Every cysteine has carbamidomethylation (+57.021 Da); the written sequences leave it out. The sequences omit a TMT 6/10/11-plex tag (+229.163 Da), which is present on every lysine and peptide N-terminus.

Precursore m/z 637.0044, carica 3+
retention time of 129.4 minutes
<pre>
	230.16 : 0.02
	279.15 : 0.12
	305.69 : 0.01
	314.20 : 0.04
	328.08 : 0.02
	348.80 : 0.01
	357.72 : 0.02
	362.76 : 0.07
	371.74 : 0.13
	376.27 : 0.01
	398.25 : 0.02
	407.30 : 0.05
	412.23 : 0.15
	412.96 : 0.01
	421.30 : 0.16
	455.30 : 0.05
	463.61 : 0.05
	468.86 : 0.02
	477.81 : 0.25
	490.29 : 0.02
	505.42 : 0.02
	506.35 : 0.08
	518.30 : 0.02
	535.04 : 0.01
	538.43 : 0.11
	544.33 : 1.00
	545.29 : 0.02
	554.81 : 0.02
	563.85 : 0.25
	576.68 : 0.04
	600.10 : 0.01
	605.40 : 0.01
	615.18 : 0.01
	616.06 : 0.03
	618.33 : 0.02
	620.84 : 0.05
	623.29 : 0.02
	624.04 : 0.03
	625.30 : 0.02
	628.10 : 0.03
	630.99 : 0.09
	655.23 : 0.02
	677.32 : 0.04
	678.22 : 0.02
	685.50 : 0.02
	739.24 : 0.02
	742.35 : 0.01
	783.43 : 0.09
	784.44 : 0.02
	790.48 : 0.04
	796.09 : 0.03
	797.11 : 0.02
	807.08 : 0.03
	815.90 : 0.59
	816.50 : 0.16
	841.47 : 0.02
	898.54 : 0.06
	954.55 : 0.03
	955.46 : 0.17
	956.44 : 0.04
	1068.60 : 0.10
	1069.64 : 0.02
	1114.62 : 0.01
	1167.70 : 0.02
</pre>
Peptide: CQHSVLGDFKPY - 99%
Modified residues: only the fixed ones
Molecular formula: C81[13C]8H135N19[15N]2O23S
Error: -2.9 ppm
Matched intensity: 74%
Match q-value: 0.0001
Organism: Rattus norvegicus
Measured neutral mass: 1907.991 Da
Termini: one end was not made by the enzyme
Residues whose order the peaks leave open: C1-Q2, F9-K10, P11-Y12
Peak assignments:
279.15 → y2
328.08 → b3++
371.74 → b4++
412.23 → b5-H2O++
421.30 → b5++
477.81 → b6++
506.35 → b7++
518.30 → b2
544.33 → b10+++
563.85 → b8++
628.10 → y9++
630.99 → precursor-H2O+++
655.23 → b3
783.43 → y4
784.44 → y4 13C
807.08 → b10-H2O++
815.90 → b10++
898.54 → y5
954.55 → b6
955.46 → y6
956.44 → y6 13C
1068.60 → y7
1069.64 → y7 13C
1167.70 → y8

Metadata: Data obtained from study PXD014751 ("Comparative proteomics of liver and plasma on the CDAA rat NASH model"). Species of origin: Rattus norvegicus. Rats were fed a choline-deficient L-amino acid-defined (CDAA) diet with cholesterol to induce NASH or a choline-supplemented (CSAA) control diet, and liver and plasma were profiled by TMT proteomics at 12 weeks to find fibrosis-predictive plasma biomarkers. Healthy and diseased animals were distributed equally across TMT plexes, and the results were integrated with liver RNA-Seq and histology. Sample conditions: strain: Han Wistar (RjHan:WI); time: 12 weeks on diet; diet: CDAA and CSAA animals mixed in one TMT plex. Digestion: trypsin. Fragmentation by CID; spectra measured on Orbitrap Fusion Lumos. Fragment m/z values are accurate only to about 0.5.